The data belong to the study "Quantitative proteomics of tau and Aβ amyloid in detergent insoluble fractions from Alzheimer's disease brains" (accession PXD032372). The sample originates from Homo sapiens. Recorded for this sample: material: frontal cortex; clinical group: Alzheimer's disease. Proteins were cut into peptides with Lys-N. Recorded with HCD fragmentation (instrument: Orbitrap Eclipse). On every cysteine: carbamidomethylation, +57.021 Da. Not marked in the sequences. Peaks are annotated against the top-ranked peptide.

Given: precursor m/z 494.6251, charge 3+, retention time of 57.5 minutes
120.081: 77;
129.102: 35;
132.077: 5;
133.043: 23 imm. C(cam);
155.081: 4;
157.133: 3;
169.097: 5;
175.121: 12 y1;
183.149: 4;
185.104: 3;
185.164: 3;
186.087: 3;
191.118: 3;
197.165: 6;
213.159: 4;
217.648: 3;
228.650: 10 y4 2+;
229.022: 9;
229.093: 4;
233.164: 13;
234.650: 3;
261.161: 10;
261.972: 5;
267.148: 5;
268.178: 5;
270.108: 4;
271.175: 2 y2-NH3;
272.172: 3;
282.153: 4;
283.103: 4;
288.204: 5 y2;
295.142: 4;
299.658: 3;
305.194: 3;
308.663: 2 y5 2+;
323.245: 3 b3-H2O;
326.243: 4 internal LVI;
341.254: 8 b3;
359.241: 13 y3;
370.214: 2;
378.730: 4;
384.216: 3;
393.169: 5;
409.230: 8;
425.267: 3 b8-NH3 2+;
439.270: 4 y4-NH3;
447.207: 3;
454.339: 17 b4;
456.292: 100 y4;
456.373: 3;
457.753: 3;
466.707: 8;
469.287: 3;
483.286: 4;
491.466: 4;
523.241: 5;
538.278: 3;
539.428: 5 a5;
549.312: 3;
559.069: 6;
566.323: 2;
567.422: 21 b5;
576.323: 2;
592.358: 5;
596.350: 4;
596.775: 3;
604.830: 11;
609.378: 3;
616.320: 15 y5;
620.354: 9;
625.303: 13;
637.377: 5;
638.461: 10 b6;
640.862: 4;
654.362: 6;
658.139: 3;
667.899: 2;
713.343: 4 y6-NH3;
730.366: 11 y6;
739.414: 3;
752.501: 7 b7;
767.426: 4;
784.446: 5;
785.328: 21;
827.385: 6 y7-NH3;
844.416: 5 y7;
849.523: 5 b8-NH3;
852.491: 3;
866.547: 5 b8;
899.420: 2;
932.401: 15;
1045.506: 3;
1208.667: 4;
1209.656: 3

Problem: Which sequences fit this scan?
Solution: {"KLVILANNCPALR": "very high"}
Likely interfering peptide: KRPPSAFFLFCSEHRP/4 at m/z 494.75, with 272.172 [y2]; 409.230 [y3]; 625.303 [y5]; 637.377 [b6]; 784.446 [b7]; 932.401 [y7]